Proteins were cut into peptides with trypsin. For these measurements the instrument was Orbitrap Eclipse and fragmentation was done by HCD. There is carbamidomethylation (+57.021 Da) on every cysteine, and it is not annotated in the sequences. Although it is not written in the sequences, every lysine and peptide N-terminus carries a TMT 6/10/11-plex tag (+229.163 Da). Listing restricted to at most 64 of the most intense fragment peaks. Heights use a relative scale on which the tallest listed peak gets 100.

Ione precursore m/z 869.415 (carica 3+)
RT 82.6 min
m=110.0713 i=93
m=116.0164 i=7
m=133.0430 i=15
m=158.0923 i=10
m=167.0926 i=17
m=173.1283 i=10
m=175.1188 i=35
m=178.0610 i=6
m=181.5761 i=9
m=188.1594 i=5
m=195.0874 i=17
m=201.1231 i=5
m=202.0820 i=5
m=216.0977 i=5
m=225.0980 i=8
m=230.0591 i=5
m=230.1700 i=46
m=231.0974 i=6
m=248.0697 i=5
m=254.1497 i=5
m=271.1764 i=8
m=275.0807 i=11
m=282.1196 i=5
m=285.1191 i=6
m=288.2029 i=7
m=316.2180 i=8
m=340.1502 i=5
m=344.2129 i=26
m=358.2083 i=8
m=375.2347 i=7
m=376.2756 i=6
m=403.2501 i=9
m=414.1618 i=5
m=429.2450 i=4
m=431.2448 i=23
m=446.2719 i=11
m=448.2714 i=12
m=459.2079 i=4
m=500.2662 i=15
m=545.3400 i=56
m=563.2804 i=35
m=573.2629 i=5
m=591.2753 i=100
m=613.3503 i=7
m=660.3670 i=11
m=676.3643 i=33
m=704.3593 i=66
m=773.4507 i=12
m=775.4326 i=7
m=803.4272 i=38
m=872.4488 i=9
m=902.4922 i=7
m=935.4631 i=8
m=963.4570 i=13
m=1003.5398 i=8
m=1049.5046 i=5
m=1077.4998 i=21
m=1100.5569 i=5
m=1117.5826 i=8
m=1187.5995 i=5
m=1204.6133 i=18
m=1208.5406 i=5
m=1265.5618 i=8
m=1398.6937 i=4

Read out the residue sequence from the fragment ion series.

For precursor m/z 869.415 and charge 3+: neutral mass 2605.223 Da.

y ions: C-terminus first, starting mass water plus a proton (19.018):
y1 175.1188: +156.1010 = R
y2 288.2029: +113.0841 = L/I
y3 375.2347: +87.0318 = S
y4 446.2719: +71.0372 = A
y5 545.3400: +99.0681 = V
y6 660.3670: +115.0270 = D
y7 773.4507: +113.0837 = L/I
y8 902.4922: +129.0415 = E
y9 1003.5398: +101.0476 = T
y10 1117.5826: +114.0428 = N
y11 1204.6133: +87.0307 = S
y13 1398.6937: +194.0804 = a gap consistent with G + H
From the last y ion up to MH+: 1207.54 = a stretch of undetermined residues

The b ladder begins at 1.007 (a proton) and is read from the N-terminus:
b1 344.2129: +343.2056 = N with the terminal +229.16
b2 431.2448: +87.0319 = S
b3 591.2753: +160.0305 = C(+57.02)
b4 704.3593: +113.0840 = L/I
b5 803.4272: +99.0679 = V
b6 963.4570: +160.0298 = C(+57.02)
b7 1077.4998: +114.0428 = N
b8 1208.5406: +131.0408 = M
b9 1265.5618: +57.0212 = G

Given the precursor mass, the b ion at 1265.5618 and the y ion at 1204.6133 break bonds that are 137.06 apart: H

Record: peptide NSCIVCNMGHSNTEIDVASLR, matched; mass 2605.225 Da, calculated. The ladders do not distinguish L from I.

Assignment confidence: confident, 99%
Assignments: 591.28 -> b3, 110.07 -> imm H, 704.36 -> b4, 545.34 -> y5, 230.17 -> intact tag, 803.43 -> b5, 175.12 -> y1, 563.28 -> a3, 676.36 -> a4, 344.21 -> b1, 431.24 -> b2, 1077.50 -> b7, 1204.61 -> y11, 167.09 -> int(GH-CO), 195.09 -> int(GH), 133.04 -> imm C(cam), 963.46 -> b6, 773.45 -> y7, 446.27 -> y4, 660.37 -> y6, 275.08 -> int(CN), 173.13 -> int(SL-CO), 158.09 -> y1-NH3, 403.25 -> a2, 225.10 -> int(HS), 1265.56 -> b9, 1117.58 -> y10, 316.22 -> a1, 358.21 -> y3-NH3, 935.46 -> a6, 271.18 -> y2-NH3, 1003.54 -> y9, 288.20 -> y2, 375.23 -> y3, 775.43 -> a5, 902.49 -> y8, 231.10 -> int(TE), 573.26 -> b3-H2O, 216.10 -> int(NT), 202.08 -> int(SN), 201.12 -> int(SL), 1049.50 -> a7, 1100.56 -> y10-NH3, 282.12 -> int(GHS), 230.06 -> int(SC-H2O), 248.07 -> int(SC), 1187.60 -> y11-NH3, 1208.54 -> b8, 459.21 -> int(TEID), 429.25 -> y4-NH3, 1398.69 -> y13